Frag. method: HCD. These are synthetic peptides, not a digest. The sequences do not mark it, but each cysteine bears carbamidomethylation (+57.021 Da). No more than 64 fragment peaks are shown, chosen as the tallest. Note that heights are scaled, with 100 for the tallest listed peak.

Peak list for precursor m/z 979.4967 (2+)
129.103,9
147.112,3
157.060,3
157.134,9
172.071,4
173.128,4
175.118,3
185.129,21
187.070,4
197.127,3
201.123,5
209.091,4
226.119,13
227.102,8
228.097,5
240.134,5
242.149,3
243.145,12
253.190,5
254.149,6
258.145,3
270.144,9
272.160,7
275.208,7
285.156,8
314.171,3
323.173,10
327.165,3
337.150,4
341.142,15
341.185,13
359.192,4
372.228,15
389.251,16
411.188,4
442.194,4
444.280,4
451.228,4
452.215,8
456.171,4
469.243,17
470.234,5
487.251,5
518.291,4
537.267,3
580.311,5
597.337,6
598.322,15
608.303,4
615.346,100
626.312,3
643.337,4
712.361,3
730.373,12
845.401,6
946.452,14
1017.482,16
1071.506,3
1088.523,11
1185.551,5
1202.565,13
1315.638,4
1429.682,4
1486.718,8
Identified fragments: 147.112: y1+, 275.208: y2+, 389.251: y3+, 518.291: y4+, 615.346: y5+, 730.373: y6+, 845.401: y7+, 946.452: y8+, 1017.482: y9+, 1088.523: y10+, 1202.565: y11+, 1315.638: y12+, 1429.682: y13+, 1486.718: y14+, 185.129: b2+, 272.160: b3+, 359.192: b4+, 643.337: b7+, 129.103: y1-H2O+, 372.228: y3-NH3+, 597.337: y5-H2O+, 598.322: y5-NH3+, 712.361: y6-H2O+, 1071.506: y10-NH3+, 1185.551: y11-NH3+, 254.149: b3-H2O+, 341.185: b4-H2O+, 626.312: b7-NH3+, 157.134: a2+, 172.071: internal-GN, 173.128: internal-SL-CO, 201.123: internal-SL, 209.091: internal-PE-H2O, 227.102: internal-PE, 240.134: internal-SLG-H2O, 243.145: internal-NK, 258.145: internal-SLG, 285.156: internal-LGN, 456.171: internal-DPEN, 469.243: internal-PENK
Rank 1: LASSLGNLNAATDDPENKK (99%)
Elemental formula: C81H136N24O32
Error: +1.8 ppm
Share of listed intensity explained: 76%
Bond coverage: 17 of 18